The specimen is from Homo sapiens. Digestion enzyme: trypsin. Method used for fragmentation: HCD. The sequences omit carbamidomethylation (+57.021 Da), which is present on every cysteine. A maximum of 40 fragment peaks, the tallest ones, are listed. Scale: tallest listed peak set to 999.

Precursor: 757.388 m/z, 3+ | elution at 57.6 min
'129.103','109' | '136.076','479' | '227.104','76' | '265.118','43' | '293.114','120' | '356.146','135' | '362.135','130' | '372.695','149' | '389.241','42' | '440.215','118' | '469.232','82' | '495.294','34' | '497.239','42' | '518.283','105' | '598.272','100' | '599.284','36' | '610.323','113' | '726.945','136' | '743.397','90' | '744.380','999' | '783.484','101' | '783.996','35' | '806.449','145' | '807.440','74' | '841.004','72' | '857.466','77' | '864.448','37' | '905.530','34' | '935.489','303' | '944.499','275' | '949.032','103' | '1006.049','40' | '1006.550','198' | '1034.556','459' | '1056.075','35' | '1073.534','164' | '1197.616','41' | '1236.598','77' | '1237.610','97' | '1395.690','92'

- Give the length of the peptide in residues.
  Peptide length = 21 residues.

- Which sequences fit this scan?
  1. LGPGGLDPVEVYESLPEELQ[+0.9840]K - 0.99

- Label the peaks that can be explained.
  129.103 y1-18 | 136.076 Imm-Y | 227.104 internal PE | 265.118 internal YE-28 | 293.114 internal YE | 356.146 internal PEE | 372.695 y6^2+ | 389.241 y3 | 440.215 internal PGGLD | 469.232 internal LPEE | 495.294 b6 | 518.283 y4 | 598.272 internal PEELQ[+0.9840] | 610.323 b7 | 744.380 y6 | 806.449 b9 | 857.466 y7 | 935.489 b10 | 944.499 y8 | 1034.556 b11 | 1073.534 y9 | 1197.616 b12 | 1236.598 y10 | 1237.610 y10 M+1 | 1395.690 b14-18

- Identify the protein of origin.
  Hsp90 co-chaperone Cdc37 (CDC37, Q16543), residues 287 to 307.

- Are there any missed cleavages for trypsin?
  It has none.

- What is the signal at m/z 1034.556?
  The annotation at m/z 1034.556 is b11, which stands for the first 11 residues (LGPGGLDPVEV), charge 1+.

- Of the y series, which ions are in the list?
  y3, y4, y6, y7, y8, y9 and y10.